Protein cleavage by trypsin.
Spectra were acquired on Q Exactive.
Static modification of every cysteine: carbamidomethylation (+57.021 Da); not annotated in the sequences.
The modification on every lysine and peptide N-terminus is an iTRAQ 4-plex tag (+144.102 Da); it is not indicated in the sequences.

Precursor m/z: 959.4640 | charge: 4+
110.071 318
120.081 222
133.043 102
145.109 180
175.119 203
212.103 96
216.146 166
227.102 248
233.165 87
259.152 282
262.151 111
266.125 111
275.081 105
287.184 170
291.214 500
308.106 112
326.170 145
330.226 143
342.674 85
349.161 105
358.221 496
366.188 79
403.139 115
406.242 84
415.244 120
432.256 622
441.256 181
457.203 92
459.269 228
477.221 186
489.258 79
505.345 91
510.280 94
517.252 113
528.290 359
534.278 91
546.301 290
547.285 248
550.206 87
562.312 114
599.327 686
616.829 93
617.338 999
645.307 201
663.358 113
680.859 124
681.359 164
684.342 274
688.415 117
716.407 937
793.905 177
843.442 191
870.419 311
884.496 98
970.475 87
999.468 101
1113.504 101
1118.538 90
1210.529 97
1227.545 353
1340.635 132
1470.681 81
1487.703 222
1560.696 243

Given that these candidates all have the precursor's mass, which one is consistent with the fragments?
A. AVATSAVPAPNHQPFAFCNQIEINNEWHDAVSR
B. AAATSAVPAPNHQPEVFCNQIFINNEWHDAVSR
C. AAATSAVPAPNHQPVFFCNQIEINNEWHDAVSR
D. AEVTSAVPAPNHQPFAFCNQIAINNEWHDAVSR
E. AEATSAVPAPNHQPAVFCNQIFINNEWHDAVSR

Choice B (AAATSAVPAPNHQPEVFCNQIFINNEWHDAVSR).

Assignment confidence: 0.99
Peaks accounted for:
110.071: imm. H
120.081: imm. F
133.043: imm. C(cam)
145.109: cleaved tag
175.119: y1
212.103: internal PN
216.146: b1
227.102: internal PE
262.151: y2
266.125: internal HQ
275.081: internal CN
287.184: b2
308.106: internal FC
326.170: internal PEV
330.226: a3
342.674: y6^2
349.161: internal PNH
358.221: b3
403.139: internal CNQ
432.256: y4
441.256: b4-H2O
459.269: b4
477.221: internal PNHQ
517.252: internal PAPNH
528.290: b5-H2O
546.301: b5
547.285: y5
550.206: internal FCNQ
599.327: b6-H2O
616.829: b12^2
617.338: b6
645.307: internal PAPNHQ
680.859: b13^2
681.359: b13^2 M+1
684.342: y6
688.415: a7
716.407: b7
793.905: b15^2
843.442: b16^2
870.419: y7
884.496: b9
999.468: y8
1113.504: y9
1210.529: y10-NH3
1227.545: y10
1340.635: y11
1470.681: y12-NH3
1487.703: y12